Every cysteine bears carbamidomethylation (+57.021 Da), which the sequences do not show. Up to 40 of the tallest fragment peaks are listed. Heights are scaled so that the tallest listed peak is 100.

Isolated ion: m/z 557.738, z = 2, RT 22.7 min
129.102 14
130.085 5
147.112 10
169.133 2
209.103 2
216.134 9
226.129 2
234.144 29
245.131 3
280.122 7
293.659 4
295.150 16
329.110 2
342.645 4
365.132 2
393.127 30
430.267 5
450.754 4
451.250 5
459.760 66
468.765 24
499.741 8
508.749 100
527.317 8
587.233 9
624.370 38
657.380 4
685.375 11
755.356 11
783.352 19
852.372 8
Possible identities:
- S(ph)RS(ph)PPPVSK	very strong
Modifications: phosphorylation on S1 and phosphorylation on S3 | Chemical formula: C41H73N13O19P2 | Calculated monoisotopic mass: 1113.4621 Da | Backbone bonds with an ion: 5 of 8 | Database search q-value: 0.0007 | Organism: Homo sapiens | Neutral mass: 1113.461 Da | Stretches of unproven order: S1-S3, P6-V7
Fragment annotation: y1-H2O at 129.102; y1-NH3 at 130.085; y1 at 147.112; y2-H2O at 216.134; b2-H3PO4 at 226.129; y2 at 234.144; b6-H3PO4++ at 342.645; b3-H3PO4 at 393.127; y4 at 430.267; prec-H3PO4++ at 508.749; y5 at 527.317; b5-H3PO4 at 587.233; y6 at 624.370; b7-H3PO4 at 783.352

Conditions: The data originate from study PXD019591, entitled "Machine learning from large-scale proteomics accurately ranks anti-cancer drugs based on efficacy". Species sampled: Homo sapiens. The protease used was trypsin. The instrument was Q Exactive Plus.